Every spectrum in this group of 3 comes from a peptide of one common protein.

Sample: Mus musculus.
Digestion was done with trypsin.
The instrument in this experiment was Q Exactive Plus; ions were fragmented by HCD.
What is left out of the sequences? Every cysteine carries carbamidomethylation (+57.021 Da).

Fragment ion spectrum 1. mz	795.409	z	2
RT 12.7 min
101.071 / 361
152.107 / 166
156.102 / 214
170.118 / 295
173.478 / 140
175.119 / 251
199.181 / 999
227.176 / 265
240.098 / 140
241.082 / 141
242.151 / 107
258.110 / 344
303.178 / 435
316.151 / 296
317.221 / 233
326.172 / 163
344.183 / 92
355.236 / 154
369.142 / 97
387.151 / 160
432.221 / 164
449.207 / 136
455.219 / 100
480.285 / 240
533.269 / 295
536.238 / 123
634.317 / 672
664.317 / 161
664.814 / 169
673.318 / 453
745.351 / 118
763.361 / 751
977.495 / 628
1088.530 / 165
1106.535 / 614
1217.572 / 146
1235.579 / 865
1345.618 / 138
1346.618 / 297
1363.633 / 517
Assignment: LIQEEK(+86.04)ETTEQR
Probability: 90%
Peak assignments:
101.071 / 361 <imm(Q)>
152.107 / 166 <n/a>
156.102 / 214 <n/a>
170.118 / 295 <n/a>
173.478 / 140 <n/a>
175.119 / 251 <y1>
199.181 / 999 <a2>
227.176 / 265 <b2>
240.098 / 140 <internal QE-H2O>
241.082 / 141 <n/a>
242.151 / 107 <internal IQ>
258.110 / 344 <internal QE>
303.178 / 435 <y2>
316.151 / 296 <n/a>
317.221 / 233 <n/a>
326.172 / 163 <internal EK(+86.04)-H2O>
344.183 / 92 <internal EK(+86.04)>
355.236 / 154 <b3>
369.142 / 97 <internal QEE-H2O>
387.151 / 160 <internal QEE>
432.221 / 164 <y3>
449.207 / 136 <n/a>
455.219 / 100 <n/a>
480.285 / 240 <n/a>
533.269 / 295 <y4>
536.238 / 123 <n/a>
634.317 / 672 <y5>
664.317 / 161 <n/a>
664.814 / 169 <n/a>
673.318 / 453 <y10-H2O 2+>
745.351 / 118 <y6-H2O>
763.361 / 751 <y6>
977.495 / 628 <y7>
1088.530 / 165 <y8-H2O>
1106.535 / 614 <y8>
1217.572 / 146 <y9-H2O>
1235.579 / 865 <y9>
1345.618 / 138 <y10-H2O>
1346.618 / 297 <y10-NH3>
1363.633 / 517 <y10>

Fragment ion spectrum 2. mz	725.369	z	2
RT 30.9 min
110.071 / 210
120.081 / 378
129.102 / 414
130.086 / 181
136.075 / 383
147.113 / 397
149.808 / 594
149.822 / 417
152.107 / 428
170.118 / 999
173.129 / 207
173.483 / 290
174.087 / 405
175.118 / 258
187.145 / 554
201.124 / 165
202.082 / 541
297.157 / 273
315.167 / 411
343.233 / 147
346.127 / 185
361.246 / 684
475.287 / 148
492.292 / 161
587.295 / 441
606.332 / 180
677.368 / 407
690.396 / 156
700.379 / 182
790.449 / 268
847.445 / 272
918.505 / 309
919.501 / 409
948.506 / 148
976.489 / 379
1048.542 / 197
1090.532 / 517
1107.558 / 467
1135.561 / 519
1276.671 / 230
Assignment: NSLSEEIANMK(+86.04)K
Probability: 90%
Peak assignments:
110.071 / 210 <n/a>
120.081 / 378 <n/a>
129.102 / 414 <y1-H2O>
130.086 / 181 <y1-NH3>
136.075 / 383 <n/a>
147.113 / 397 <y1>
149.808 / 594 <n/a>
149.822 / 417 <n/a>
152.107 / 428 <n/a>
170.118 / 999 <n/a>
173.129 / 207 <n/a>
173.483 / 290 <n/a>
174.087 / 405 <a2>
175.118 / 258 <n/a>
187.145 / 554 <n/a>
201.124 / 165 <n/a>
202.082 / 541 <b2>
297.157 / 273 <b3-H2O>
315.167 / 411 <b3>
343.233 / 147 <y2-H2O>
346.127 / 185 <internal SEE>
361.246 / 684 <y2>
475.287 / 148 <n/a>
492.292 / 161 <y3>
587.295 / 441 <n/a>
606.332 / 180 <y4>
677.368 / 407 <y5>
690.396 / 156 <n/a>
700.379 / 182 <n/a>
790.449 / 268 <y6>
847.445 / 272 <n/a>
918.505 / 309 <n/a>
919.501 / 409 <y7>
948.506 / 148 <n/a>
976.489 / 379 <n/a>
1048.542 / 197 <y8>
1090.532 / 517 <n/a>
1107.558 / 467 <n/a>
1135.561 / 519 <y9>
1276.671 / 230 <n/a>

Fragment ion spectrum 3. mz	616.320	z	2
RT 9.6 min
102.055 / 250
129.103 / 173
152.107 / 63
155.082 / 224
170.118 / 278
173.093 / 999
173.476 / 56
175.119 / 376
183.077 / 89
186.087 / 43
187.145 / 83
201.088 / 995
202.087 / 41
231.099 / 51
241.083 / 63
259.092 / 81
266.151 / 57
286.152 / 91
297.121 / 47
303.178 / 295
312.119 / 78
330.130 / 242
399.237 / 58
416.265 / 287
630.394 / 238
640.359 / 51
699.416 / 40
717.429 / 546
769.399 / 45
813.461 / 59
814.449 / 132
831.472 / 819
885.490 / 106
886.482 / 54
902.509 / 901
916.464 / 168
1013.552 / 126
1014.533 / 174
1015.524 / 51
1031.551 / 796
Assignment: AEEANSK(+86.04)LQR
Probability: 90%
Peak assignments:
102.055 / 250 <imm(E)>
129.103 / 173 <n/a>
152.107 / 63 <n/a>
155.082 / 224 <n/a>
170.118 / 278 <n/a>
173.093 / 999 <a2>
173.476 / 56 <n/a>
175.119 / 376 <y1>
183.077 / 89 <b2-H2O>
186.087 / 43 <internal AN>
187.145 / 83 <n/a>
201.088 / 995 <b2>
202.087 / 41 <n/a>
231.099 / 51 <internal EE-CO>
241.083 / 63 <internal EE-H2O>
259.092 / 81 <internal EE>
266.151 / 57 <n/a>
286.152 / 91 <y2-NH3>
297.121 / 47 <n/a>
303.178 / 295 <y2>
312.119 / 78 <b3-H2O>
330.130 / 242 <b3>
399.237 / 58 <y3-NH3>
416.265 / 287 <y3>
630.394 / 238 <y4>
640.359 / 51 <n/a>
699.416 / 40 <y5-H2O>
717.429 / 546 <y5>
769.399 / 45 <n/a>
813.461 / 59 <y6-H2O>
814.449 / 132 <y6-NH3>
831.472 / 819 <y6>
885.490 / 106 <y7-NH3>
886.482 / 54 <n/a>
902.509 / 901 <y7>
916.464 / 168 <n/a>
1013.552 / 126 <n/a>
1014.533 / 174 <y8-NH3>
1015.524 / 51 <n/a>
1031.551 / 796 <y8>

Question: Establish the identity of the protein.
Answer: Liprin-alpha-3 (Ppfia3, P60469).

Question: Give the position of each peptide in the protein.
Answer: AEEANSKLQR (280-289), NSLSEEIANMKK (460-471), LIQEEKETTEQR (619-630).

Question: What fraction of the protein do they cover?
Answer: That is 34 of 1194 residues, so 3%.